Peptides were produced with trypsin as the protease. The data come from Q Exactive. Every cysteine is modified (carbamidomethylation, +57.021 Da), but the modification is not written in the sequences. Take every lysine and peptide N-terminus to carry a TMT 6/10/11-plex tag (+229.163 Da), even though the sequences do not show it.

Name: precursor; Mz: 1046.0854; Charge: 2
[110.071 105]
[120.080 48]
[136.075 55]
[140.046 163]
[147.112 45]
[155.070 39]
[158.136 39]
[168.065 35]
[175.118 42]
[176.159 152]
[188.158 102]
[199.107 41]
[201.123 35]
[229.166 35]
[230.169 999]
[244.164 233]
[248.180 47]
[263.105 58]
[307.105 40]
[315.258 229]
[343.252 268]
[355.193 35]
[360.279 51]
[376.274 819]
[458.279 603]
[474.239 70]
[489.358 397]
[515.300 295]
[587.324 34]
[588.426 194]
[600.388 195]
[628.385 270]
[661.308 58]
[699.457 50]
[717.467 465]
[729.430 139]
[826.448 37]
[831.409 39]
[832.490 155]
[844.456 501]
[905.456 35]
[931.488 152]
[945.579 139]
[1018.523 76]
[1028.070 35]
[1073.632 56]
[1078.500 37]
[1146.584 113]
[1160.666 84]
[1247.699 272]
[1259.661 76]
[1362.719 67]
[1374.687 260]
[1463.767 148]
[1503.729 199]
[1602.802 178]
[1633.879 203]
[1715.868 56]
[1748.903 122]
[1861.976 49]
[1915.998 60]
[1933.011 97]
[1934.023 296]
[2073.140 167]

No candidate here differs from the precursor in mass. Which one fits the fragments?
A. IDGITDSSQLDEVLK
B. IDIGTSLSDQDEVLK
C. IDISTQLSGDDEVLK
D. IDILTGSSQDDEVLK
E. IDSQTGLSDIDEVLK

Option A, IDGITDSSQLDEVLK.

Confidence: almost certain
Ion assignments: 230.169 cleaved tag | 376.274 y1 | 458.279 b2 | 844.456 b6 | 717.467 y4 | 489.358 y2 | 515.300 b3 | 1247.699 y9 | 628.385 b4 | 343.252 b1 | 1374.687 b11 | 315.258 a1 | 1633.879 y13 | 1503.729 b12 | 600.388 a4 | 588.426 y3 | 1602.802 b13 | 832.490 y5 | 931.488 b7 | 1463.767 y11 | 729.430 b5 | 945.579 y6 | 1748.903 y14 | 1146.584 b9 | 1160.666 y8 | 1259.661 b10 | 1018.523 b8 | 1362.719 y10 | 1715.868 b14 | 1073.632 y7 | 699.457 y4-H2O | 826.448 b6-H2O